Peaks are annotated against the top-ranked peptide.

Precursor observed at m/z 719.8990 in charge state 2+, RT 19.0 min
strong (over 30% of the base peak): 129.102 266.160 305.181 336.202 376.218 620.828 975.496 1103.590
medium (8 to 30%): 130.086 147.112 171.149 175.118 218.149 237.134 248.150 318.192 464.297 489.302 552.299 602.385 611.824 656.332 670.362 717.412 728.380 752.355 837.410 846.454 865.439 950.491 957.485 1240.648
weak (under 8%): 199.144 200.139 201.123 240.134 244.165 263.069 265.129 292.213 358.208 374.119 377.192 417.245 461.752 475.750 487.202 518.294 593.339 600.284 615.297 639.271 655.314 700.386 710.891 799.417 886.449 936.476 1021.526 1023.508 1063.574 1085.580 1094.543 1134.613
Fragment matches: {"147.112": "y1", "218.149": "y2", "305.181": "y3", "376.218": "y4", "489.302": "y5", "602.385": "y6", "717.412": "y7", "846.454": "y8", "975.496": "y9", "1103.590": "y10", "552.299": "y10++", "1240.648": "y11", "620.828": "y11++", "670.362": "y12++", "199.144": "b2", "336.202": "b3", "464.297": "b4", "593.339": "b5", "837.410": "b7", "950.491": "b8", "475.750": "b8++", "1063.574": "b9", "1134.613": "b10", "129.102": "y1-H2O", "130.086": "y1-NH3", "200.139": "y2-H2O", "201.123": "y2-NH3", "358.208": "y4-H2O", "700.386": "y7-NH3", "957.485": "y9-H2O", "1085.580": "y10-H2O", "611.824": "y11-H2O++", "318.192": "b3-H2O", "171.149": "a2", "710.891": "precursor-H2O++", "237.134": "int(VH)", "266.160": "int(HK)", "374.119": "int(EED)", "487.202": "int(EEDL)"}
Call: VVHKEEDLIASAK
Est. probability: 0.99
Mods: none; Monoisotopic mass: 1437.7827 Da; Matched intensity: 82%; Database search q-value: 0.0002; Measured neutral mass: 1437.783 Da; Order taken from the database: none

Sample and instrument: The digesting enzyme was trypsin. The instrument was Orbitrap Fusion Lumos, and the fragmentation method was HCD.